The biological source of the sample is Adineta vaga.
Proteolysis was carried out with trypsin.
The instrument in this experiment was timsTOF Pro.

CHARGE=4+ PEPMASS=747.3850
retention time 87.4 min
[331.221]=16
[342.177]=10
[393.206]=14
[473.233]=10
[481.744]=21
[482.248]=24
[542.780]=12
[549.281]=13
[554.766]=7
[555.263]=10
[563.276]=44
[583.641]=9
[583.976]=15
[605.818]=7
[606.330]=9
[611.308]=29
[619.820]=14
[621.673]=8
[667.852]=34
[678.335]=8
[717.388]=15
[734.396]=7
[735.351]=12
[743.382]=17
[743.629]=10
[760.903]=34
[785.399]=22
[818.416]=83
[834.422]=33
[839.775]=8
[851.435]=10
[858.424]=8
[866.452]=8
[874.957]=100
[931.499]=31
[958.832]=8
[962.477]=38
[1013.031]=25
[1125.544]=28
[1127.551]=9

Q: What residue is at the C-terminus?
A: R, that is, arginine.

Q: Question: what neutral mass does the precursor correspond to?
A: Computed: 2985.511 Da. Method: (m/z − 1.00728) × 4.

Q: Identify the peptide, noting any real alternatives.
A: NNIQHAGVQYILDSVIHALDQNPDRR
Estimated confidence: almost certain

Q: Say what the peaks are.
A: 874.957 y15²⁺; 818.416 y14²⁺; 563.276 b10²⁺; 962.477 b9; 760.903 y13²⁺; 667.852 y11²⁺; 834.422 b8; 931.499 y16²⁺; 611.308 y10²⁺; 1125.544 b10; 1013.031 y17²⁺; 482.248 b9²⁺ 13C; 785.399 y6; 481.744 b9²⁺; 331.221 y2; 583.976 y15³⁺ 13C; 717.388 y12²⁺; 393.206 y6²⁺; 619.820 b11²⁺; 735.351 b7; 542.780 y9²⁺; 473.233 b9-NH3²⁺; 342.177 b3; 583.641 y15³⁺; 678.335 b6; 866.452 y15-NH3²⁺; 839.775 y22³⁺; 554.766 b10-NH3²⁺

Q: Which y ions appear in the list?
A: y2, y6, y9, y10, y11, y12, y13, y14, y15, y16, y17 and y22.

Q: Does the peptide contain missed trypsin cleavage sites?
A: 1 left uncut: after R25.

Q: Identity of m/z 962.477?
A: The m/z 962.477 peak is b9, meaning the first 9 residues (NNIQHAGVQ), charge 1+.